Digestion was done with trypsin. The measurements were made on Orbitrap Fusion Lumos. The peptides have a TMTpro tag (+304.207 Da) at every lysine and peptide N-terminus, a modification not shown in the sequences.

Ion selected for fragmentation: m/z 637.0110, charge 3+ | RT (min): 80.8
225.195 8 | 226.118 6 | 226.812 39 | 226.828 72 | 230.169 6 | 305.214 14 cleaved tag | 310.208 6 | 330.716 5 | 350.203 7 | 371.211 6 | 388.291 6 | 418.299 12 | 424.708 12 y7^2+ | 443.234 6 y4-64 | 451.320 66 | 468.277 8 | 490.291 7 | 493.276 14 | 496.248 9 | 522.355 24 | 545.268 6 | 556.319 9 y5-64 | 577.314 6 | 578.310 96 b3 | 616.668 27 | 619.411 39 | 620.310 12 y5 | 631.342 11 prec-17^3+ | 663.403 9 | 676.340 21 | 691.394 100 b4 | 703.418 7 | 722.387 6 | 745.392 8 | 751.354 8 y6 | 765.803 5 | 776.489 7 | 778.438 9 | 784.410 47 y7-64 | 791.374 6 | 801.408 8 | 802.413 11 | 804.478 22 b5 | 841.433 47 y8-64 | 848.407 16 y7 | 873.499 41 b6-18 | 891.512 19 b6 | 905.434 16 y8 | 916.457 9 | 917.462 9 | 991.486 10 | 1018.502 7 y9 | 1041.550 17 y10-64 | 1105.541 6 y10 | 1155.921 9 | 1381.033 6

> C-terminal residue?
Arginine (R).

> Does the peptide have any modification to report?
Yes, list oxidation on M14.

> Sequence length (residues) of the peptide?
It has 15 residues.

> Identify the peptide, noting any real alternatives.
{"SADLISIGPMLQGM[+15.9949]R": "90%", "SADLISIGPM[+15.9949]LQGMR": "10%"}

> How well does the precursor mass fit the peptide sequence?
A theoretical m/z of 637.0117 puts the error at -1.1 ppm.

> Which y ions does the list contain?
y5, y6, y7, y8, y9 and y10.

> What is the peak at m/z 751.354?
m/z 751.354: y6, the last 6 residues (MLQGMR), charge 1+.